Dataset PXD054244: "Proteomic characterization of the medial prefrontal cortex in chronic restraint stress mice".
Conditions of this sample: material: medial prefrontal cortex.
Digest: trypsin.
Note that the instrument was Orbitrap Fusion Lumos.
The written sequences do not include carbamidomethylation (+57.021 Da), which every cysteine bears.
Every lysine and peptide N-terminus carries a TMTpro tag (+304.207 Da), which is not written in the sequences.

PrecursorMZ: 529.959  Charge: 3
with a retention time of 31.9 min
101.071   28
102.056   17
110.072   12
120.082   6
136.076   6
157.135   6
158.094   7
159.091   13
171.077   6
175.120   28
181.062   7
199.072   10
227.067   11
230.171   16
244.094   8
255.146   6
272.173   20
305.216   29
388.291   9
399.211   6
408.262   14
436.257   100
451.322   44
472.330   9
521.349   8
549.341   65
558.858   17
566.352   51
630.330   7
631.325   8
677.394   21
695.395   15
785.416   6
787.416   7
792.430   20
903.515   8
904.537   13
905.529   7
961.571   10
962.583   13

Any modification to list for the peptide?
No, none to report.

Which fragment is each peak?
451.322  y1 +K
566.352  y2 +D
695.395  y3 +E
436.257  b1 +M
549.341  b2 +L
677.394  b3 +Q
792.430  b4 +D
408.262  a1
521.349  a2
244.094  internal QD
101.071  imm Q
102.056  imm E
305.216  intact tag

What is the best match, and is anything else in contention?
MLQDTEDK
Estimated confidence: confident